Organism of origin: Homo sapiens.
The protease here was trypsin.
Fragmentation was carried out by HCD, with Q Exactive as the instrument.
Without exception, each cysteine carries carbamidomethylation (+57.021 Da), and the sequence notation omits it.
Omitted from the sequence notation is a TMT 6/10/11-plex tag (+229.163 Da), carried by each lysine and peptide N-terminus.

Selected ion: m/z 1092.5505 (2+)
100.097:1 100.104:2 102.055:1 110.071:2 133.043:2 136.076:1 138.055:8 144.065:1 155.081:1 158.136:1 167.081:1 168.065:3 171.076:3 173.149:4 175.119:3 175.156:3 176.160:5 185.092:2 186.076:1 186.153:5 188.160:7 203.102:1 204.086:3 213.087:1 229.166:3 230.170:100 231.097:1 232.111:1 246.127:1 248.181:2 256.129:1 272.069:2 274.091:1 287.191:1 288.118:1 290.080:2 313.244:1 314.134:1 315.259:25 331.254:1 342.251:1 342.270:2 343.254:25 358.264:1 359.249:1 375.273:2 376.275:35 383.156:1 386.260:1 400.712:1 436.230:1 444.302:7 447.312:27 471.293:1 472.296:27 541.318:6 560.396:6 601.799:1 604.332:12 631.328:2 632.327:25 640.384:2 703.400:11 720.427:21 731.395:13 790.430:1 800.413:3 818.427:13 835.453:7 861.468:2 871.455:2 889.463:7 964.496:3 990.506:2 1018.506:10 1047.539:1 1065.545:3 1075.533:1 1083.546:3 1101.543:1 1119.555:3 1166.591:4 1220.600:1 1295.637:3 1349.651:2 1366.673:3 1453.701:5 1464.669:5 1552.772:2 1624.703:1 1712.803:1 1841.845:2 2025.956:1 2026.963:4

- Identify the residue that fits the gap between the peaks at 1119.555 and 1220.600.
  Observed 101.045, residue mass 101.048, matched to threonine (T).

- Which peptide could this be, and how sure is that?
  IECVSAETTEDCIAK
Match confidence: 99%
Not ruled out: none

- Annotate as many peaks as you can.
  cleaved tag = 230.17, y1 = 376.28, b2 = 472.30, y2 = 447.31, b3 = 632.33, a1 = 315.26, b1 = 343.25, y4 = 720.43, b5 = 818.43, b4 = 731.40, a3 = 604.33, y4-NH3 = 703.40, b7 = 1018.51, b6 = 889.46, a2 = 444.30, y5 = 835.45, y3 = 560.40, b11 = 1464.67, y11 = 1453.70, y8 = 1166.59, y6 = 964.50, y10 = 1366.67, b5-H2O = 800.41, b8 = 1119.56, prec-H2O^2 = 1083.55, y7 = 1065.55, y9 = 1295.64, immonium C(cam) = 133.04, a6 = 861.47, b6-H2O = 871.46, y14 = 1841.85, a7 = 990.51, internal-EC = 290.08, b10 = 1349.65, internal-EC-H2O = 272.07, y12 = 1552.77, internal-TT-H2O = 185.09, immonium E = 102.06, b9 = 1220.60, internal-ET = 231.10, a5 = 790.43, internal-ET-H2O = 213.09, y7-H2O = 1047.54, y13 = 1712.80, b12 = 1624.70, y1-NH3 = 359.25, b8-H2O = 1101.54, internal-TT = 203.10, internal-SAE = 288.12, y1-H2O = 358.26

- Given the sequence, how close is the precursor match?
  Using the theoretical m/z of 1092.5501, one obtains an error of +0.4 ppm.